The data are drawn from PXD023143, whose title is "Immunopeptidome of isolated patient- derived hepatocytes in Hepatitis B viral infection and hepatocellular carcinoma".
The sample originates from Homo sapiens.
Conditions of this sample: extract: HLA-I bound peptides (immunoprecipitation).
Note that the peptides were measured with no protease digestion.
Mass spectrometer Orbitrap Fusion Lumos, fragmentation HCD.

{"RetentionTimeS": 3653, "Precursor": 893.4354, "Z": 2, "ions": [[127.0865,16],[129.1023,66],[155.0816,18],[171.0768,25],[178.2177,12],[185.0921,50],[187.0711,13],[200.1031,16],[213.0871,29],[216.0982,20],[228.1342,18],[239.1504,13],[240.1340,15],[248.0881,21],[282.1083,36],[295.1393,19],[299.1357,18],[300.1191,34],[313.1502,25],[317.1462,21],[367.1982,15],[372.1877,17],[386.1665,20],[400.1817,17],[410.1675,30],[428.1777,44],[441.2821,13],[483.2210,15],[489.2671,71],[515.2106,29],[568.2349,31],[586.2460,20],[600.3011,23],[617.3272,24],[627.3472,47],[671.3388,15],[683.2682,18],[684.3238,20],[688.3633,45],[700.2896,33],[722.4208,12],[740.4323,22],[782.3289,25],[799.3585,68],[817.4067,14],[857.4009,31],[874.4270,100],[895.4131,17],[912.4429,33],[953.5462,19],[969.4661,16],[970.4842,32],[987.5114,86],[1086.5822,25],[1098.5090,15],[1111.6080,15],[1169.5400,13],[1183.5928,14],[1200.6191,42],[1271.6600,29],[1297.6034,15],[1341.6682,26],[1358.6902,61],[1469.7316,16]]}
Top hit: DPSQSANVLGEAQKLND - 98%
Chemical formula: C73H120N22O30; Theoretical neutral mass: 1784.8541 Da; Precursor mass error: +1.2 ppm; Matched intensity: 79%; Bonds covered: 13 of 16; Protein match: Immunoglobulin G-binding protein A (spa, P38507); Protein's organism: Staphylococcus aureus; Observed mass: 1784.856 Da
Peak identities: 874.4270 [y8], 987.5114 [y9], 489.2671 [y4], 799.3585 [b8], 1358.6902 [y13], 185.0921 [a2], 688.3633 [y6], 428.1777 [b4], 1200.6191 [y11], 282.1083 [b3-H2O], 300.1191 [b3], 700.2896 [b7], 912.4429 [b9], 970.4842 [y9-NH3], 568.2349 [b6-H2O], 857.4009 [y8-NH3], 410.1675 [b4-H2O], 213.0871 [b2], 515.2106 [b5], 1271.6600 [y12], 1341.6682 [y13-NH3], 313.1502 [internal PSQ], 782.3289 [b8-NH3], 1086.5822 [y10], 617.3272 [y5], 600.3011 [y5-NH3], 248.0881 [y2], 386.1665 [internal GEAQ], 586.2460 [b6], 216.0982 [internal SQ], 295.1393 [internal PSQ-H2O], 683.2682 [b7-NH3], 228.1342 [internal LN], 400.1817 [a4], 372.1877 [internal SANV], 895.4131 [b9-NH3], 1469.7316 [y14-NH3], 200.1031 [internal AQ], 969.4661 [b10], 671.3388 [y6-NH3], 1098.5090 [b11], 1297.6034 [b13], 1183.5928 [y11-NH3], 817.4067 [y7], 187.0711 [internal GE], 1169.5400 [b12], 441.2821 [internal AQKL]